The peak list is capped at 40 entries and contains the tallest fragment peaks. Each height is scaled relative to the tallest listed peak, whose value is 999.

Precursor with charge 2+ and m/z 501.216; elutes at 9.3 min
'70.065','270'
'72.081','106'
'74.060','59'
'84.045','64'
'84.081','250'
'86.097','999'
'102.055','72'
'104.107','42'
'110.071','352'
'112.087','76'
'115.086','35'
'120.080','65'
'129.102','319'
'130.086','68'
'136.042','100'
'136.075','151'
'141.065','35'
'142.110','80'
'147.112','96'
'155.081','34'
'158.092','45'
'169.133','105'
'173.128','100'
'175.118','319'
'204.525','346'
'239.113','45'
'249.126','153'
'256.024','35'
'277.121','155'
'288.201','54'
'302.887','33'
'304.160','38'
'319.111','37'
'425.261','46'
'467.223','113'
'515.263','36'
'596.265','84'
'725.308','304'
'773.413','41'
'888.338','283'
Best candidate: LM[+31.9898]EEYER
Assignment confidence: strong
PTMs: dioxidation on M2; Elemental formula: C41H64N10O17S; Monoisotopic mass: 1000.4172 Da; Share of listed intensity explained: 51%; Protein: Alpha-actinin-2 (Actn2, Q9JI91); Precursor neutral mass: 1000.417 Da
Annotated peaks:
| m/z | ion |
|---|---|
| 84.045 | immonium E-H2O |
| 86.097 | immonium L/I |
| 102.055 | immonium E |
| 112.087 | immonium R-NH3 |
| 136.075 | immonium Y |
| 158.092 | y1-NH3+ |
| 175.118 | y1+ |
| 249.126 | a2+ |
| 277.121 | b2+ |
| 304.160 | y2+ |
| 467.223 | y3+ |
| 596.265 | y4+ |
| 725.308 | y5+ |
| 888.338 | y6+ |

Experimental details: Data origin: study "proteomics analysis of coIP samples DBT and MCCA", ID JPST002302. Organism: Mus musculus. Conditions of this sample: genotype: wild type; treatment: anti-MCCA antibody pull-down. Digestion enzyme: trypsin. MS instrument: Q Exactive | fragmentation: HCD.